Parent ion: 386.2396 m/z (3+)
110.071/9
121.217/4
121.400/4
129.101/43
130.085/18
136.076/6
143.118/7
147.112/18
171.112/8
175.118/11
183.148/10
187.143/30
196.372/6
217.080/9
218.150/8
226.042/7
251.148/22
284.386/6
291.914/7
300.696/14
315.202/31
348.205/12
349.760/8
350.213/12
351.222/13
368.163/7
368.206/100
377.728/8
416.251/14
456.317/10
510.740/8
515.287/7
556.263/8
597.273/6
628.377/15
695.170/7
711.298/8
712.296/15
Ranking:
#1 KKGSGGLITPAK - secure
Modifications: none | Monoisotopic mass: 1155.6976 Da | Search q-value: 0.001 | Order not shown by the fragments: G3-G6
Annotation: b2^2 at 129.101; y1-NH3 at 130.085; y1 at 147.112; y2 at 218.150; y3 at 315.202; y4 at 416.251; b6 at 515.287; b7 at 628.377

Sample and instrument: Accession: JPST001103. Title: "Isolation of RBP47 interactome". Sample organism: Arabidopsis thaliana. Sample details: material: leaf; extract: anti-GFP immunoprecipitate, on-bead tryptic digest. The digesting enzyme was trypsin. The experiment used LTQ Orbitrap as its mass spectrometer.